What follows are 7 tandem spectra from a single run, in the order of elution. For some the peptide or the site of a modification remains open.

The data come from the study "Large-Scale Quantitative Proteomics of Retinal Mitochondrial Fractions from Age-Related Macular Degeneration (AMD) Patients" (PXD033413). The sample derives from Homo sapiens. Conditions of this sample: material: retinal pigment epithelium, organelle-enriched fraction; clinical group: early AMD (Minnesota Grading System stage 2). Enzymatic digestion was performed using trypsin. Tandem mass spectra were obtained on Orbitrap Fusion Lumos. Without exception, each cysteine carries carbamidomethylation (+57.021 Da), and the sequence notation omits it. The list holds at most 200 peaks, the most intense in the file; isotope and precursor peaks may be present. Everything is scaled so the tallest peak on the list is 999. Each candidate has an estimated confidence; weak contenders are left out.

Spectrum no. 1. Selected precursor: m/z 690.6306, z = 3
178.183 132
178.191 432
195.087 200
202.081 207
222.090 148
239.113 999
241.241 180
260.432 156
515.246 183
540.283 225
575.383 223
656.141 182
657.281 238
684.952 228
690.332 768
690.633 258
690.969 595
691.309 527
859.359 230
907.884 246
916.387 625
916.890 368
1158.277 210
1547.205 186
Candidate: THNSEVEEDDMDKHQQK
Assignment confidence: fairly high
Modified residues: none | Taxon: Homo sapiens
Peak assignments: 540.283 = y4 | 515.246 = y8++ | 859.359 = y14++ | 916.387 = y15++ +N | 239.113 = b2 +TH | 907.884 = y15-NH3++ | 684.952 = prec-NH3+++ | 690.633 = prec+++ | 202.081 = internal NS | 690.969 = prec+++ M+1 | 691.309 = prec+++ M+2 | 916.890 = y15++ M+1

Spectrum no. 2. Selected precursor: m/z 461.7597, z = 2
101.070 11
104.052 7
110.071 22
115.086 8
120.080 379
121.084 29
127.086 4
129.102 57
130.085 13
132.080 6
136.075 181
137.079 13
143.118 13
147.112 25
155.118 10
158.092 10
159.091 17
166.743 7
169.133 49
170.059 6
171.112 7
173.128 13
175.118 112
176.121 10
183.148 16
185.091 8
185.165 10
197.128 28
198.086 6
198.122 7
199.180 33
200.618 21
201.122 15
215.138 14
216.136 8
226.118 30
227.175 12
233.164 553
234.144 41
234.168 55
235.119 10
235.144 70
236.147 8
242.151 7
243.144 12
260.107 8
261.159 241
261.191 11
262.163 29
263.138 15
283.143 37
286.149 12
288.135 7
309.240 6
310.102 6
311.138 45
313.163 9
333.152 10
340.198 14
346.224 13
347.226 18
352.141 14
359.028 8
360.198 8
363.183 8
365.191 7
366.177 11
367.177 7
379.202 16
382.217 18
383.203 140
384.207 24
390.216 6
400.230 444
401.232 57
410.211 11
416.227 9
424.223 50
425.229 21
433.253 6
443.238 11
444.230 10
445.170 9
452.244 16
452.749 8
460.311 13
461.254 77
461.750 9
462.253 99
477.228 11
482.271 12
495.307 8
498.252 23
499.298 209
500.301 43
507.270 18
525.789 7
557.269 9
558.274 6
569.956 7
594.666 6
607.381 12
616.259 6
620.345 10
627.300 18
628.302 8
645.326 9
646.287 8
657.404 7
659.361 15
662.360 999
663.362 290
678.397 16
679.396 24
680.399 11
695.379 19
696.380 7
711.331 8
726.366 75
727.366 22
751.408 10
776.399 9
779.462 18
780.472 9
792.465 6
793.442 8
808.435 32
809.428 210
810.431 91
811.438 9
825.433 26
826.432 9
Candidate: LFYVPQR
Assignment confidence: medium
Alternatives: FLYHKSK - very low
Peak assignments for the first candidate: 175.118 = y1 +R | 400.230 = y3 +PQ | 499.298 = y4 +V | 662.360 = y5 +Y | 809.428 = y6 +F | 261.159 = b2 +LF | 424.223 = b3 +Y | 620.345 = b5 +VP | 158.092 = y1-NH3 | 286.149 = y2-NH3 | 382.217 = y3-H2O | 383.203 = y3-NH3 | 482.271 = y4-NH3 | 233.164 = a2 | 169.133 = internal VP-CO | 197.128 = internal VP | 198.122 = internal PQ-CO | 226.118 = internal PQ | 235.144 = internal YV-CO | 263.138 = internal YV | 283.143 = internal FY-CO | 311.138 = internal FY | 101.070 = immonium Q | 120.080 = immonium F | 136.075 = immonium Y | 121.084 = immonium F M+1 | 137.079 = immonium Y M+1 | 176.121 = y1 M+1 | 234.168 = a2 M+1 | 236.147 = internal YV-CO M+1 | 262.163 = b2 M+1 | 384.207 = y3-NH3 M+1 | 401.232 = y3 M+1 | 425.229 = b3 M+1 | 500.301 = y4 M+1 | 663.362 = y5 M+1 | 810.431 = y6 M+1 | 811.438 = y6 M+2

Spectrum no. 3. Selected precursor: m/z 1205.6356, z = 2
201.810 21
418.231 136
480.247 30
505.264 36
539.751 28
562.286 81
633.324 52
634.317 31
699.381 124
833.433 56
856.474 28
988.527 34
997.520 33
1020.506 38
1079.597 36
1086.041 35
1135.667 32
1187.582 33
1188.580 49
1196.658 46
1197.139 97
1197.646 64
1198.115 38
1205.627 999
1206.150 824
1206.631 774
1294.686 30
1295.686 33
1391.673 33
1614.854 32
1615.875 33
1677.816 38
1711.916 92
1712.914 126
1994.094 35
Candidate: KLASQGNPPLKEWQSLAGSPSSK
Assignment confidence: fairly high
Modified residues: none | Taxon: Homo sapiens
Peak assignments: 418.231 = y4 | 505.264 = y5 +S | 562.286 = y6 +G | 633.324 = y7 +A | 833.433 = y9 +SL | 1614.854 = y15 | 1711.916 = y16 +P | 699.381 = b7 | 988.527 = b19-NH3++ | 1197.139 = prec-NH3++ | 1197.646 = prec-NH3++ M+1 | 1712.914 = y16 M+1

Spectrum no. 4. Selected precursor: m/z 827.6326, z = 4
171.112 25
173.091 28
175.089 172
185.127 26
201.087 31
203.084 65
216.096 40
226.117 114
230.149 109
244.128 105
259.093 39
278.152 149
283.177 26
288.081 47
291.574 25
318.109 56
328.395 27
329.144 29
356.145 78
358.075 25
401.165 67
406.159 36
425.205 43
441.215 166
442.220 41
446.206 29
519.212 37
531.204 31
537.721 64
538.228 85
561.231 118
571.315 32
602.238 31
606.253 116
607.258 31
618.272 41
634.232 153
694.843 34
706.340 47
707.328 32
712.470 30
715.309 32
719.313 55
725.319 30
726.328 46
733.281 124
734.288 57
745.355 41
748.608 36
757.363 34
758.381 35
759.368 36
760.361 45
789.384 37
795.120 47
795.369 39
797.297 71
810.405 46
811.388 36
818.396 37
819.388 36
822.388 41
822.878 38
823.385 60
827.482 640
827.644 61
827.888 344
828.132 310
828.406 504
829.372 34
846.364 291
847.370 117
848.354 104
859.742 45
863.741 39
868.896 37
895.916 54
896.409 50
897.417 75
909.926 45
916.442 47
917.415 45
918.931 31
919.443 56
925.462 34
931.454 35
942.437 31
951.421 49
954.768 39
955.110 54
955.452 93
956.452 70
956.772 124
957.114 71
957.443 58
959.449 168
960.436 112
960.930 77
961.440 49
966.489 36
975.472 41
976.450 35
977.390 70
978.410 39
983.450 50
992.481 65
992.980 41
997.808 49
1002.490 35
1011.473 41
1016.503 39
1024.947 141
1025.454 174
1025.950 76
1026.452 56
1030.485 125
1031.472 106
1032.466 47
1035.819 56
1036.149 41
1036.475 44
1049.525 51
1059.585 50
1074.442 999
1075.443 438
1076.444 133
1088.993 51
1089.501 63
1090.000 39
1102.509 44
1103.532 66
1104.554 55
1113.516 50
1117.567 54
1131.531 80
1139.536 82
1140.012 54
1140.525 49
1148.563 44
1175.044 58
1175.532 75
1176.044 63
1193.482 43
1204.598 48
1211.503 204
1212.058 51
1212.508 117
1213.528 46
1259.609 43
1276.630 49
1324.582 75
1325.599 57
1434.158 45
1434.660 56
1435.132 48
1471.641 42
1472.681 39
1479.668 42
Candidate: MADKDGDLIATKEEFTAFLHPEEYDYMK
Assignment confidence: high
Modified residues: none | Taxon: Homo sapiens
Peak assignments: 278.152 = y2 +MK | 441.215 = y3 +Y | 719.313 = y5 +YD | 848.354 = y6 +E | 977.390 = y7 +E | 1074.442 = y8 +P | 537.721 = y8++ | 1211.503 = y9 +H | 606.253 = y9++ | 1324.582 = y10 +L | 1471.641 = y11 +F | 822.388 = y13++ +TA | 895.916 = y14++ +F | 960.436 = y15++ +E | 1024.947 = y16++ +E | 1088.993 = y17++ +K | 726.328 = y17+++ | 1139.536 = y18++ +T | 1175.044 = y19++ +A | 897.417 = y22+++ +DLI | 916.442 = y23+++ +G | 954.768 = y24+++ +D | 1035.819 = y26+++ +DK | 203.084 = b2 +MA | 318.109 = b3 +D | 446.206 = b4 +K | 561.231 = b5 +D | 733.281 = b7 +GD | 846.364 = b8 +L | 959.449 = b9 +I | 1030.485 = b10 +A | 1131.531 = b11 +T | 1259.609 = b12 +K | 694.843 = b13++ +E | 759.368 = b14++ +E | 918.931 = b17++ +FTA | 992.481 = b18++ +F | 745.355 = b20+++ +LH | 863.741 = b23+++ +PEE | 1434.158 = b25++ +YD | 538.228 = y4-H2O | 1193.482 = y9-H2O | 951.421 = y15-H2O++ | 942.437 = b9-NH3 | 1113.516 = b11-H2O | 909.926 = b17-H2O++ | 983.450 = b18-H2O++ | 175.089 = a2 | 931.454 = a9 | 1002.490 = a10 | 1103.532 = a11 | 823.385 = prec-NH3++++ | 173.091 = internal AT | 185.127 = internal IA | 230.149 = internal TK | 244.128 = internal DK | 259.093 = internal EE | 288.081 = internal DGD | 356.145 = internal PEE | 401.165 = internal DGDL | 406.159 = internal EEF | 634.232 = internal PEEYD | 797.297 = internal PEEYDY | 442.220 = y3 M+1 | 734.288 = b7 M+1 | 847.370 = b8 M+1 | 955.110 = y24+++ M+1 | 955.452 = y24+++ M+2 | 960.930 = y15++ M+1 | 961.440 = y15++ M+2 | 992.980 = b18++ M+1 | 1025.454 = y16++ M+1 | 1025.950 = y16++ M+2 | 1026.452 = y16++ M+3 | 1036.149 = y26+++ M+1 | 1036.475 = y26+++ M+2 | 1075.443 = y8 M+1 | 1076.444 = y8 M+2 | 1089.501 = y17++ M+1 | 1090.000 = y17++ M+2 | 1212.508 = y9 M+1 | 1434.660 = b25++ M+1

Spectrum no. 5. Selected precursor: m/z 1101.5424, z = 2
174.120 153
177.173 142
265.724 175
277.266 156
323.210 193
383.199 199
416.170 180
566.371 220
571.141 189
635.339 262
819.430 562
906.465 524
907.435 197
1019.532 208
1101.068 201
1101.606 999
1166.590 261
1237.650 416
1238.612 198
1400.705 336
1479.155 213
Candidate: LCQSEALYAFLSPSPDYLK
Assignment confidence: fairly high
Modified residues: only the fixed ones | Taxon: Homo sapiens
Peak assignments: 635.339 = y5 | 819.430 = y7 +PS | 906.465 = y8 +S | 1019.532 = y9 +L | 1166.590 = y10 +F | 1237.650 = y11 +A | 1400.705 = y12 +Y

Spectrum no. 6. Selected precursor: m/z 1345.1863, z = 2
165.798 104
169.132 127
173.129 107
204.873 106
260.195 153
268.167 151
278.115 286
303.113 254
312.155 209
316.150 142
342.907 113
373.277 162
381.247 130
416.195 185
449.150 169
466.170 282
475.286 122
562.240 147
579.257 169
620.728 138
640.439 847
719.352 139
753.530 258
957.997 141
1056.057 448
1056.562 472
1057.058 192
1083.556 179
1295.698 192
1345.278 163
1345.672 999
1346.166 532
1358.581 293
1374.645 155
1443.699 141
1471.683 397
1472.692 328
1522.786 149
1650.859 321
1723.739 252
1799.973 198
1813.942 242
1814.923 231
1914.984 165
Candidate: YNMGLPVDFDQYNELHLPAVILK
Assignment confidence: fairly high
Modified residues: none | Taxon: Homo sapiens
Peak assignments: 260.195 = y2 +LK | 373.277 = y3 +I | 640.439 = y6 +PAV | 753.530 = y7 +L | 1799.973 = y15 | 1914.984 = y16 +D | 957.997 = y16++ | 1056.057 = y18++ +PV | 278.115 = b2 +YN | 466.170 = b4 +MG | 579.257 = b5 +L | 449.150 = b4-NH3 | 562.240 = b5-NH3 | 268.167 = internal GLP | 303.113 = internal NMG | 312.155 = internal PVD | 381.247 = internal LPAV | 416.195 = internal NMGL | 1056.562 = y18++ M+1 | 1057.058 = y18++ M+2
Another precursor seems to contribute: VDTVEDFAYGANILVNHLDESLQK, 2+, precursor 1345.67. Ions: 316.150 = b3 | 475.286 = y4 | 719.352 = y6 | 1813.942 = y16

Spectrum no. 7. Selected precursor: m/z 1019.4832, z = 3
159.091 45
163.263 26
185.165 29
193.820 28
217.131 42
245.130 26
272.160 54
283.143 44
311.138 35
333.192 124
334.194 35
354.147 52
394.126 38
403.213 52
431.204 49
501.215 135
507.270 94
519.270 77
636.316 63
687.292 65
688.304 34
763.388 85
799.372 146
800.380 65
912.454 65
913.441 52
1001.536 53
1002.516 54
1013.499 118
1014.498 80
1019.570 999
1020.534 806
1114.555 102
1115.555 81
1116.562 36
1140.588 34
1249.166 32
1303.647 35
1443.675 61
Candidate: SALLDSDEPLVYFYDDVTTLYEGFQR
Assignment confidence: fairly high
Modified residues: none | Taxon: Homo sapiens
Peak assignments: 507.270 = y4 | 636.316 = y5 +E | 799.372 = y6 +Y | 912.454 = y7 +L | 1013.499 = y8 +T | 1114.555 = y9 +T | 1443.675 = y12 +DDV | 272.160 = b3 +SAL | 1140.588 = b11 | 1303.647 = b12 +Y | 394.126 = internal YDD | 800.380 = y6 M+1 | 1014.498 = y8 M+1 | 1115.555 = y9 M+1 | 1116.562 = y9 M+2